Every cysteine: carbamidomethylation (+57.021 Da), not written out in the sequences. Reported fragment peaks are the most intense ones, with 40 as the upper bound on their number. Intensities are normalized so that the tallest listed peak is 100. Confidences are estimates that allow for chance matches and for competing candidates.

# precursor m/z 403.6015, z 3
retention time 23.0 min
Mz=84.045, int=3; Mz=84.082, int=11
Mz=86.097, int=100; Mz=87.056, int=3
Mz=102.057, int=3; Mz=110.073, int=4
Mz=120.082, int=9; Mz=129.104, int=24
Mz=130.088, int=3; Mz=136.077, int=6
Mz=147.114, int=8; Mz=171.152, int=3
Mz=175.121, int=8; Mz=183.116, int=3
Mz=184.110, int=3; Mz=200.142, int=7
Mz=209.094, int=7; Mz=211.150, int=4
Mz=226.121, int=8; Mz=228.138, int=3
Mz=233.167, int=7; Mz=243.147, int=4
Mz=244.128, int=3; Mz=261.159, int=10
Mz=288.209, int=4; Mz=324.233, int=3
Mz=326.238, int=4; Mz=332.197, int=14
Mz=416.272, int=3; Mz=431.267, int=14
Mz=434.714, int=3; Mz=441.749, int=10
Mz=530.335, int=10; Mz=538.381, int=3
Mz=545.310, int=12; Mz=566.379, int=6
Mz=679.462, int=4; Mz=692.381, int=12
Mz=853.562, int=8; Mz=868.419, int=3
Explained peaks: y1+ 147.11, y2+ 261.16, y3+ 332.20, y4+ 431.27, y5+ 530.34, y8+ 853.56, b2+ 228.14, b5+ 566.38, b6+ 679.46, y1-H2O+ 129.10, y1-NH3+ 130.09, y2-H2O+ 243.15, a2+ 200.14, a5+ 538.38, int PLI 324.23, immonium K-NH3 84.08, immonium L/I 86.10, immonium N 87.06
ID: INKPLIVVANK, probability 99%
Modified residues: none
Mass error: +14.4 ppm
Matched intensity: 66%
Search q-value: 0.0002
Neutral mass: 1207.783 Da
Cleavage: one end was not made by the enzyme
Residues whose order the peaks leave open: I1-N2, P4-L5

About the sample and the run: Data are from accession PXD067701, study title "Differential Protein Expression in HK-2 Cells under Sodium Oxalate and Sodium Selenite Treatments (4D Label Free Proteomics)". The sample is from Homo sapiens. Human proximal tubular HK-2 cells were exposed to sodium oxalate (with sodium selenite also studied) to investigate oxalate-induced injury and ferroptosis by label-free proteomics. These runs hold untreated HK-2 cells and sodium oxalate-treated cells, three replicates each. For digestion, trypsin was used. Instrument and fragmentation method: Q Exactive, HCD.